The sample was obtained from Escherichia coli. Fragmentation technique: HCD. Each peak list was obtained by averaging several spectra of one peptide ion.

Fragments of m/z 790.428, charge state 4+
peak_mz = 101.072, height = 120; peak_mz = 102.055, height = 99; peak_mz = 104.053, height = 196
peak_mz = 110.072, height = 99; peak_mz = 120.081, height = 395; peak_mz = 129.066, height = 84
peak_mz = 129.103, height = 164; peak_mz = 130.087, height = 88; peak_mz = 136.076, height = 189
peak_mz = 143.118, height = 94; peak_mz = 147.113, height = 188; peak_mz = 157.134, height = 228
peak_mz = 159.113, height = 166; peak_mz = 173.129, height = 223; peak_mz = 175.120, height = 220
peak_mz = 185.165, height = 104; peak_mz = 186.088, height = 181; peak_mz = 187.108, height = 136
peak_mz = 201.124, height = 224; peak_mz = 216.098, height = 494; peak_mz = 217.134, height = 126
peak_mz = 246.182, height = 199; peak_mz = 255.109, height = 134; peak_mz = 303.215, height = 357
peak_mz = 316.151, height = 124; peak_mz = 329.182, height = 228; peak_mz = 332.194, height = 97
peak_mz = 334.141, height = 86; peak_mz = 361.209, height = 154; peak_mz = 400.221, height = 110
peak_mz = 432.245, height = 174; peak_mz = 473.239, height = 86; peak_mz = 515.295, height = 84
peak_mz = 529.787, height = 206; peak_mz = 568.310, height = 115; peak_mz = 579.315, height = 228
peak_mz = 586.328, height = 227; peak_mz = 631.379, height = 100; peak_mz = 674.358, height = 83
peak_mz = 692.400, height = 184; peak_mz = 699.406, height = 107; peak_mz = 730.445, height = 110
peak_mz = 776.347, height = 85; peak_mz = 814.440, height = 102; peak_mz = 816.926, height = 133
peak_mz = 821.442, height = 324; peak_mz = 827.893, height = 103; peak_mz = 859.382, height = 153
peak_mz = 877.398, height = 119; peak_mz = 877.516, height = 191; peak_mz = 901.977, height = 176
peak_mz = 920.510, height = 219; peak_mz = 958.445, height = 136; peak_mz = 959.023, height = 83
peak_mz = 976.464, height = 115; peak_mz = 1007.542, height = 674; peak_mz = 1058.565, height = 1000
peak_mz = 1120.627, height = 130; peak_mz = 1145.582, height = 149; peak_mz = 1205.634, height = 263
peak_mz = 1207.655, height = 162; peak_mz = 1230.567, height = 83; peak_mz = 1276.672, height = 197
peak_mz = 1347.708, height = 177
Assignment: TNLASVILQMTALGLGDIAAFPFVEAPDKR [0.99]
Molecular formula: C143H232N36O42S
Cleavages seen: 14 of 29
From protein: ATP-dependent RNA helicase HrpA (hrpA, P43329)
Position in protein: 431-460
Ion assignments:
peak_mz = 101.072, height = 120, label = imm. Q; peak_mz = 102.055, height = 99, label = imm. E; peak_mz = 104.053, height = 196, label = imm. M
peak_mz = 110.072, height = 99, label = unknown; peak_mz = 120.081, height = 395, label = imm. F; peak_mz = 129.066, height = 84, label = unknown
peak_mz = 129.103, height = 164, label = unknown; peak_mz = 130.087, height = 88, label = unknown; peak_mz = 136.076, height = 189, label = unknown
peak_mz = 143.118, height = 94, label = unknown; peak_mz = 147.113, height = 188, label = unknown; peak_mz = 157.134, height = 228, label = unknown
peak_mz = 159.113, height = 166, label = internal SV-CO; peak_mz = 173.129, height = 223, label = unknown; peak_mz = 175.120, height = 220, label = y1
peak_mz = 185.165, height = 104, label = unknown; peak_mz = 186.088, height = 181, label = unknown; peak_mz = 187.108, height = 136, label = internal SV
peak_mz = 201.124, height = 224, label = unknown; peak_mz = 216.098, height = 494, label = b2; peak_mz = 217.134, height = 126, label = unknown
peak_mz = 246.182, height = 199, label = unknown; peak_mz = 255.109, height = 134, label = unknown; peak_mz = 303.215, height = 357, label = y2
peak_mz = 316.151, height = 124, label = unknown; peak_mz = 329.182, height = 228, label = b3; peak_mz = 332.194, height = 97, label = unknown
peak_mz = 334.141, height = 86, label = unknown; peak_mz = 361.209, height = 154, label = unknown; peak_mz = 400.221, height = 110, label = b4
peak_mz = 432.245, height = 174, label = unknown; peak_mz = 473.239, height = 86, label = internal PFVE; peak_mz = 515.295, height = 84, label = y4
peak_mz = 529.787, height = 206, label = y9++; peak_mz = 568.310, height = 115, label = b6-H2O; peak_mz = 579.315, height = 228, label = unknown
peak_mz = 586.328, height = 227, label = unknown; peak_mz = 631.379, height = 100, label = unknown; peak_mz = 674.358, height = 83, label = y12++
peak_mz = 692.400, height = 184, label = unknown; peak_mz = 699.406, height = 107, label = b7; peak_mz = 730.445, height = 110, label = unknown
peak_mz = 776.347, height = 85, label = unknown; peak_mz = 814.440, height = 102, label = y7; peak_mz = 816.926, height = 133, label = y15++
peak_mz = 821.442, height = 324, label = unknown; peak_mz = 827.893, height = 103, label = unknown; peak_mz = 859.382, height = 153, label = unknown
peak_mz = 877.398, height = 119, label = unknown; peak_mz = 877.516, height = 191, label = unknown; peak_mz = 901.977, height = 176, label = y17++
peak_mz = 920.510, height = 219, label = unknown; peak_mz = 958.445, height = 136, label = unknown; peak_mz = 959.023, height = 83, label = unknown
peak_mz = 976.464, height = 115, label = unknown; peak_mz = 1007.542, height = 674, label = unknown; peak_mz = 1058.565, height = 1000, label = y9
peak_mz = 1120.627, height = 130, label = unknown; peak_mz = 1145.582, height = 149, label = unknown; peak_mz = 1205.634, height = 263, label = y10
peak_mz = 1207.655, height = 162, label = unknown; peak_mz = 1230.567, height = 83, label = unknown; peak_mz = 1276.672, height = 197, label = y11
peak_mz = 1347.708, height = 177, label = y12